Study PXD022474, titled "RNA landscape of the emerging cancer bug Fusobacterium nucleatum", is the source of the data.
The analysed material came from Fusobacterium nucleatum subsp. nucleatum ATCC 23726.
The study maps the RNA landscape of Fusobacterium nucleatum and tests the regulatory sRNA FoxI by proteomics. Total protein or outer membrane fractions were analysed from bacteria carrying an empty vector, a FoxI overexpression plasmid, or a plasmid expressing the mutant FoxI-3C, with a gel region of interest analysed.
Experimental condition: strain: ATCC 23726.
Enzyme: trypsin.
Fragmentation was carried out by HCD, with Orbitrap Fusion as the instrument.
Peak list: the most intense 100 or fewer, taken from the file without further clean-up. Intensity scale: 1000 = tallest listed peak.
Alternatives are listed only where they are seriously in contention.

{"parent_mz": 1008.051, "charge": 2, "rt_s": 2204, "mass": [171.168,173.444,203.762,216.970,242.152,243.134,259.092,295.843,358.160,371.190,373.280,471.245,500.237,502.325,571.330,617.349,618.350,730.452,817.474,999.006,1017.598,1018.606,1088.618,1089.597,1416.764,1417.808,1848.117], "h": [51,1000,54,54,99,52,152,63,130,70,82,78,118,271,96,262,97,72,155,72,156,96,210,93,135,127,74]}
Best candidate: AGIEEVSQLASLSLN(+0.98)ELLK 0.99
PTMs: deamidation on N15 | Molecular formula: C88H151N21O32 | Intensity explained: 48% | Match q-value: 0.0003 | Observed mass: 2014.087 Da | Residues the ladder does not order: A1-I3, V6-L9, S11-L12, L17-K19
Identified fragments:
ion	m/z
b3+	242.152
internal-EEV	358.160
b4+	371.190
y3+	373.280
internal-IEEV	471.245
b5+	500.237
y4+	502.325
y5+	617.349
y5+ 13C	618.350
y6+	730.452
y7+	817.474
y9+	1017.598
y9+ 13C	1018.606
y10+	1088.618